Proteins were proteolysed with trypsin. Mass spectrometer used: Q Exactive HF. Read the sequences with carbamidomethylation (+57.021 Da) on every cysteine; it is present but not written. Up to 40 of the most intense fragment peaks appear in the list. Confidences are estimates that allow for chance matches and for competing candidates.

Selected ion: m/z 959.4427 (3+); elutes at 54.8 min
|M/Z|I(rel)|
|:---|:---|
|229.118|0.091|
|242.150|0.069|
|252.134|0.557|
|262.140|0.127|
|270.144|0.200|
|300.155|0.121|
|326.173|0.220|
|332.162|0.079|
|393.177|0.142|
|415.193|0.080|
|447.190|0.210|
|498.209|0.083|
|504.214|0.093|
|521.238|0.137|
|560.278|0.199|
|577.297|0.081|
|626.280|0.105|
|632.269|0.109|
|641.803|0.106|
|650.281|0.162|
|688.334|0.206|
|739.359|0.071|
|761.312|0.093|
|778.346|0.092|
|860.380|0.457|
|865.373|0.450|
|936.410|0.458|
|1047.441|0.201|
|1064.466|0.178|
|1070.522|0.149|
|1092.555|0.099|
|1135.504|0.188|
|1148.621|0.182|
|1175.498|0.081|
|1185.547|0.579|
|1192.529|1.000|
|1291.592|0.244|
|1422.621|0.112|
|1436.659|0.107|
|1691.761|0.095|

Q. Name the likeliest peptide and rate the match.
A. VEAM[Oxidation]IQGDPLDPATMVGAQASQEQMDK
Confidence in the match: high, 99%

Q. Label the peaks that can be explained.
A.
| m/z | ion |
|---|---|
| 229.12 | b2 |
| 242.15 | internal IQ |
| 252.13 | internal PAT-H2O |
| 262.14 | y2 |
| 270.14 | internal PAT |
| 300.16 | b3 |
| 326.17 | internal DPL |
| 332.16 | internal AM[Oxidation]I |
| 393.18 | y3 |
| 415.19 | internal QASQ |
| 447.19 | b4 |
| 504.21 | y4-NH3 |
| 521.24 | y4 |
| 560.28 | b5 |
| 632.27 | y5-H2O |
| 650.28 | y5 |
| 688.33 | b6 |
| 761.31 | y6-NH3 |
| 778.35 | y6 |
| 860.38 | b8 |
| 865.37 | y7 |
| 936.41 | y8 |
| 1047.44 | y9-NH3 |
| 1064.47 | y9 |
| 1070.52 | b10 |
| 1135.50 | y10 |
| 1175.50 | y11-NH3 |
| 1185.55 | b11 |
| 1192.53 | y11 |
| 1291.59 | y12 |
| 1422.62 | y13 |
| 1436.66 | b14-H2O |
| 1691.76 | y16 |

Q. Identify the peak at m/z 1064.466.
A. At m/z 1064.466 the ion is y9, which denotes the last 9 residues (QASQEQMDK), charge 1+.

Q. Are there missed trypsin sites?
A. No missed cleavages.

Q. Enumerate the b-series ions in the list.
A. b2, b3, b4, b5, b6, b8, b10 and b11.

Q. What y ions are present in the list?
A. y2, y3, y4, y5, y6, y7, y8, y9, y10, y11, y12, y13 and y16.